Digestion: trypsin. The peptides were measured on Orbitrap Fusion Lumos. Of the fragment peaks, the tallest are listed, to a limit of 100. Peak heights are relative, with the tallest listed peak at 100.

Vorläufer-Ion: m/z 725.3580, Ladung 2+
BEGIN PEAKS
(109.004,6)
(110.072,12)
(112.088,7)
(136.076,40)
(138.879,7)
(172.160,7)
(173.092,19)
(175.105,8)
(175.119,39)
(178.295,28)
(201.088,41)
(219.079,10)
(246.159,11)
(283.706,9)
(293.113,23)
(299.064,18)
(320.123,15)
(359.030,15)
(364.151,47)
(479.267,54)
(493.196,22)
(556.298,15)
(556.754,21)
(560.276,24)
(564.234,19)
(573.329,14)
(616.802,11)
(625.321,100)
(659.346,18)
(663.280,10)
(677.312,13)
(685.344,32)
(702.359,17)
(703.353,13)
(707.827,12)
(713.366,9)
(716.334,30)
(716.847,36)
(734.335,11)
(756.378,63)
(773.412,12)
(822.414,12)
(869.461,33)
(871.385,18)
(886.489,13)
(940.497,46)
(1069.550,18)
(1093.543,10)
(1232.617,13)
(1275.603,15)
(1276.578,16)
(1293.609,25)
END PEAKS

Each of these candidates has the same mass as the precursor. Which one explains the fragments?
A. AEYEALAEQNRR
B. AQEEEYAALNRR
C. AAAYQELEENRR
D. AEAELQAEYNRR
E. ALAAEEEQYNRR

A = AEYEALAEQNRR.

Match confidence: 0.99
Peaks accounted for: imm(R-17) 112.088 | imm(Y) 136.076 | a2 173.092 | y1 175.119 | b2 201.088 | internal-EY 293.113 | b3 364.151 | y8^2 479.267 | b4 493.196 | y4-17 556.298 | b5 564.234 | y4 573.329 | y10-17^2 616.802 | y10^2 625.321 | b6 677.312 | y5-17 685.344 | y5 702.359 | p-17^2 716.847 | y6-17 756.378 | y6 773.412 | y7-17 869.461 | y7 886.489 | y8-17 940.497 | y9-17 1069.550 | y10-17 1232.617 | b11 1275.603